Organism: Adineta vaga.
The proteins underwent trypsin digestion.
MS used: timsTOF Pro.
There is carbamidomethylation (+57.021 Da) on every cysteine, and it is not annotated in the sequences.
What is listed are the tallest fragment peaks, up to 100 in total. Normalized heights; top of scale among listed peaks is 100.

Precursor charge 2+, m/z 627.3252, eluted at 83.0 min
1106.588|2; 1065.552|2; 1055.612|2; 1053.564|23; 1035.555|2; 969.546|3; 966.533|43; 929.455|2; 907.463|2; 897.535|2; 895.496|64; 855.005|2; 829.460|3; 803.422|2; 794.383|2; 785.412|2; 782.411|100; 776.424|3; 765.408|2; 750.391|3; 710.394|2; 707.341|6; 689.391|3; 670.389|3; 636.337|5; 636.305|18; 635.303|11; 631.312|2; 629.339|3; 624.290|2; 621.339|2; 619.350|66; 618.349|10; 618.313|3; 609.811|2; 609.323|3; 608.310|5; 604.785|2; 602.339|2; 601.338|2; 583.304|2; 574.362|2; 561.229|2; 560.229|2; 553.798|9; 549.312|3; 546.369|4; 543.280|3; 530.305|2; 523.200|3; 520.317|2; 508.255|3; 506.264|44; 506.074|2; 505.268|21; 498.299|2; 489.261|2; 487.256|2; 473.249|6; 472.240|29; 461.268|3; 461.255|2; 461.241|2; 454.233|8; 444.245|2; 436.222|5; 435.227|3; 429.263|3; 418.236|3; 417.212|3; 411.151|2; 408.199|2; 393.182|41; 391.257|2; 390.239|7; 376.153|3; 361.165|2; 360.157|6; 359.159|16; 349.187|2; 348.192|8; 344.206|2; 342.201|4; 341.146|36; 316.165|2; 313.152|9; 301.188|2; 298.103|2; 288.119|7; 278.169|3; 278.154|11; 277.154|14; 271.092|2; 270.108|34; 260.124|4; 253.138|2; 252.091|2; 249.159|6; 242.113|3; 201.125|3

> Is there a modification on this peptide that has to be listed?
Yes (acetylation on the N-terminus).

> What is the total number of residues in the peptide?
A total of 11 residues.

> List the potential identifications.
1. (+42.01)-SASAIYILDMK - 99%

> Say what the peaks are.
249.159: int(IY-CO); 260.124: a_3+; 270.108: b_3-H2O+; 277.154: int(IY); 278.154: y_2+; 288.119: b_3+; 341.146: b_4-H2O+; 342.201: int(ILD); 348.192: int(AIY); 359.159: b_4+; 360.157: int(LDM); 376.153: y_3-NH3+; 390.239: int(IYI); 393.182: y_3+; 435.227: int(SAIY); 444.245: a_5+; 454.233: b_5-H2O+; 472.240: b_5+; 505.268: int(YILD); 506.264: y_4+; 553.798: y_10-H2O++; 601.338: y_5-H2O+; 619.350: y_5+; 635.303: b_6+; 782.411: y_6+; 895.496: y_7+; 966.533: y_8+; 1035.555: y_9-H2O+; 1053.564: y_9+; 1106.588: y_10-H2O+

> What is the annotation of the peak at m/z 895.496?
m/z 895.496 is identified as y_7+, representing the last 7 residues (IYILDMK), charge 1+.